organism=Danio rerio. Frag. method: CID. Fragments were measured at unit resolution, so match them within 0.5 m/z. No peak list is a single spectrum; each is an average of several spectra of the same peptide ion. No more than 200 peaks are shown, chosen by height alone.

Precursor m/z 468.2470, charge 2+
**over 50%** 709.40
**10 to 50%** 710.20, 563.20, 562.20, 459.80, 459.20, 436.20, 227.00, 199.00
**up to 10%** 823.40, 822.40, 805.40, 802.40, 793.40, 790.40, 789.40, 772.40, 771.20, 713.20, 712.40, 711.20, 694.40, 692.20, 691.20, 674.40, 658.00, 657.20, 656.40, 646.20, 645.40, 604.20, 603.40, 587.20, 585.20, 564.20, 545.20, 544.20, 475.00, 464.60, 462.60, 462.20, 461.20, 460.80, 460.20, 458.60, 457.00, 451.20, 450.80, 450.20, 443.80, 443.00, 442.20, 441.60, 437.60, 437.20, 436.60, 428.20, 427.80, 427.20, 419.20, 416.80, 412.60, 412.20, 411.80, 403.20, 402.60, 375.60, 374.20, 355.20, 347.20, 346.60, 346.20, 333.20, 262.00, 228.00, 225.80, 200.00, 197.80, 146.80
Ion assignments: 333.20 [y(3) +ADK], 461.20 [y(4) +Q], 562.20 [y(5) +T], 709.40 [y(6) +M[+15.9949]], 822.40 [y(7) +L], 227.00 [b(2) +LL], 374.20 [b(3) +M[+15.9949]], 603.40 [b(5) +TQ], 674.40 [b(6) +A], 789.40 [b(7) +D], 544.20 [y(5)-H2O], 656.40 [b(6)-H2O], 346.20 [a(3)], 459.20 [precursor-H2O^2+], 545.20 [y(5)-H2O isotope], 563.20 [y(5) isotope], 790.40 [b(7) isotope], 823.40 [y(7) isotope]
Best candidate: LLM[+15.9949]TQADK
Confidence in the match: 99%
Modified residues: oxidation on M3
Chemical formula: C39H70N10O14S
Bond coverage: 7 of 7
Order taken from the database: none